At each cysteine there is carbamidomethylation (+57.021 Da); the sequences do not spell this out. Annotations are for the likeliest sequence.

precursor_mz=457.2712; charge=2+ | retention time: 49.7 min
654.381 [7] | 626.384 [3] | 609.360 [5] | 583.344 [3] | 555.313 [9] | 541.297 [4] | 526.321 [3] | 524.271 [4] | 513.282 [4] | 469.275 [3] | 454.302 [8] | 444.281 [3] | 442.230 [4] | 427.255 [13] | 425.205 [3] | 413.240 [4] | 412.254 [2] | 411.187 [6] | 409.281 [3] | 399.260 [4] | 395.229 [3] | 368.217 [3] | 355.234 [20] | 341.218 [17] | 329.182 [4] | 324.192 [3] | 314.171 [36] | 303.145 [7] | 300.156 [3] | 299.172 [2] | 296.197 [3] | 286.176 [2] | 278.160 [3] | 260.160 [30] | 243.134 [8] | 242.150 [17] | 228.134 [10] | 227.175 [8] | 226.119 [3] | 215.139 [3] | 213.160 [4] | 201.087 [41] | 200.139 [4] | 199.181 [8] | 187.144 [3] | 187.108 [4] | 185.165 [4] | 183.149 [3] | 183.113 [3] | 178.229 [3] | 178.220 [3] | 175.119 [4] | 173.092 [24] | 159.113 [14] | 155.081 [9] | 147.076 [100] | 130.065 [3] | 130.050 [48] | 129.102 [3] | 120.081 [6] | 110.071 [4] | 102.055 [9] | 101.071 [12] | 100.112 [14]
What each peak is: [(101.07, "imm. Q"), (102.06, "imm. E"), (130.05, "y1-NH3"), (147.08, "y1"), (173.09, "a2"), (185.17, "internal VL-CO"), (199.18, "internal LL-CO"), (200.14, "internal QV-CO"), (201.09, "b2"), (213.16, "internal VL"), (227.18, "internal LL"), (228.13, "internal QV"), (242.15, "y2-H2O"), (243.13, "y2-NH3"), (260.16, "y2"), (286.18, "a3"), (314.17, "b3"), (341.22, "y3-H2O"), (355.23, "internal LLQ"), (399.26, "a4"), (427.26, "b4"), (454.30, "internal LLQV"), (469.28, "y4-H2O"), (555.31, "b5"), (583.34, "y5-NH3"), (626.38, "a6"), (654.38, "b6")]
Ranked matches:
- AELLQVLQ | 99%
Mods: none
Elemental formula: C41H72N10O13
Error: -0.2 ppm
Matched intensity: 74%
Protein match: Basement membrane-specific heparan sulfate proteoglycan core protein (HSPG2, P98160)
Protein positions: 680-687
Neutral mass: 912.528 Da
Residues whose order the peaks leave open: A1-E2

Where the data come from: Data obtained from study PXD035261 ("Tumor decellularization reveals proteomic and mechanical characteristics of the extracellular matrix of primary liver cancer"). The biological material was derived from Homo sapiens. Enzyme used for proteolysis: trypsin. Run on Orbitrap Fusion Lumos, fragmented with HCD.